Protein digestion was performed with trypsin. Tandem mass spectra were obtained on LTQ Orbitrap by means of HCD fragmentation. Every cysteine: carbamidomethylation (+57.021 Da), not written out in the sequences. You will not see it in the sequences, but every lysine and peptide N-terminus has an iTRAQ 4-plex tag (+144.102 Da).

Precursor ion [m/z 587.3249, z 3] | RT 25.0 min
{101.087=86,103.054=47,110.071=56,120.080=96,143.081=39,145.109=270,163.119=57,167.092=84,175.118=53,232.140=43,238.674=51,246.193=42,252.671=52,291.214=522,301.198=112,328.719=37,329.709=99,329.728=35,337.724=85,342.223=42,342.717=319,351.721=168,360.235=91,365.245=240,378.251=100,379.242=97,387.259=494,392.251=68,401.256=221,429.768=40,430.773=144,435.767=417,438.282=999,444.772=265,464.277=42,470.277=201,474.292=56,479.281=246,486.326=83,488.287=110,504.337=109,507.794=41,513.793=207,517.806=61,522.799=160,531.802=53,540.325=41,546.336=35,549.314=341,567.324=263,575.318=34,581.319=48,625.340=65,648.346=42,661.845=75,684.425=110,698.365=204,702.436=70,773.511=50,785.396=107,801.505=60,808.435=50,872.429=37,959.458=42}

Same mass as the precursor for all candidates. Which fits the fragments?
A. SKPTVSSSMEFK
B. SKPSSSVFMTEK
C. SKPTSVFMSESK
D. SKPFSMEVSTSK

Answer: A

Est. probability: 99%
Peak annotations:
y1	291.214
y2	438.282
y3	567.324
y4	698.365
y5	785.396
y6	872.429
y7	959.458
b1	232.140
b2	504.337
b2++	252.671
b3++	301.198
b4	702.436
b4++	351.721
b5	801.505
b5++	401.256
b6++	444.772
b7++	488.287
b8++	531.802
b10++	661.845
y3-H2O	549.314
b2-H2O	486.326
b4-H2O	684.425
b4-H2O++	342.717
b5-H2O++	392.251
b6-H2O++	435.767
b7-H2O++	479.281
b8-H2O++	522.799
a5	773.511
prec-H2O+++	581.319
F immonium	120.080
tag ion	145.109